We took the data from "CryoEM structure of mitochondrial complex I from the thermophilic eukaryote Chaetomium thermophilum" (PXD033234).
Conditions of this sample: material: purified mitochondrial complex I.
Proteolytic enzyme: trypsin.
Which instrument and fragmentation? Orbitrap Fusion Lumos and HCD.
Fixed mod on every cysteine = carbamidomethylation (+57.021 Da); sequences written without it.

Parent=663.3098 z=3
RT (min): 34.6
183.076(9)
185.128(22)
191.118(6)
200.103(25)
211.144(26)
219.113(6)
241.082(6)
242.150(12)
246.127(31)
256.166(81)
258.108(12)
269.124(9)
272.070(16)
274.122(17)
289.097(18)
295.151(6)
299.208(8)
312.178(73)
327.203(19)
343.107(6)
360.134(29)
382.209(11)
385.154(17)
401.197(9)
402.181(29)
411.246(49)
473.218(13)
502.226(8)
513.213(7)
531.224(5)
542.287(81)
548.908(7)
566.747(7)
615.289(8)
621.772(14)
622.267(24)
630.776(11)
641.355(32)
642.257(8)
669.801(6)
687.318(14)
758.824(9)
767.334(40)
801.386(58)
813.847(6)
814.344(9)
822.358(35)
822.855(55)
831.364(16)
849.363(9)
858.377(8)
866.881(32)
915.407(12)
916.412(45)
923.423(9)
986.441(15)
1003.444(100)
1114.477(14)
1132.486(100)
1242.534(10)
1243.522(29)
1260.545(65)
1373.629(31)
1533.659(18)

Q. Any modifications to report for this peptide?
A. No, there is none to report.

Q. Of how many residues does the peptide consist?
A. 17 residues.

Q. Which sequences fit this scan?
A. AALAQCLQESDCVMVHR
ID confidence: near certain, 99%
Competing matches: none found

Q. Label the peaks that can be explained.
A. 312.18 = y_2; 411.25 = y_3; 542.29 = y_4; 641.36 = y_5; 801.39 = y_6; 401.20 = y_6^2+; 916.41 = y_7; 1003.44 = y_8; 502.23 = y_8^2+; 1132.49 = y_9; 566.75 = y_9^2+; 1260.55 = y_10; 630.78 = y_10^2+; 1373.63 = y_11; 687.32 = y_11^2+; 1533.66 = y_12; 767.33 = y_12^2+; 831.36 = y_13^2+; 866.88 = y_14^2+; 923.42 = y_15^2+; 256.17 = b_3; 327.20 = b_4; 615.29 = b_6; 295.15 = y_2-NH3; 1114.48 = y_9-H2O; 1242.53 = y_10-H2O; 1243.52 = y_10-NH3; 621.77 = y_10-H2O^2+; 622.27 = y_10-NH3^2+; 758.82 = y_12-NH3^2+; 822.36 = y_13-H2O^2+; 822.86 = y_13-NH3^2+; 299.21 = a_4; 185.13 = internal-AL; 200.10 = internal-AQ; 242.15 = internal-LQ; 246.13 = internal-CL-CO; 258.11 = internal-QE; 274.12 = internal-CL; 289.10 = internal-QC; 360.13 = internal-AQC; 402.18 = internal-QCL; 473.22 = internal-LAQC; 531.22 = internal-CLQE

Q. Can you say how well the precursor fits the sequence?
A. Since the calculated m/z is 663.3097, the error works out to +0.1 ppm.

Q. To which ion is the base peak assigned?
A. The ion observed at m/z 1132.486 is y_9. It represents the last 9 residues (ESDCVMVHR), charge 1+.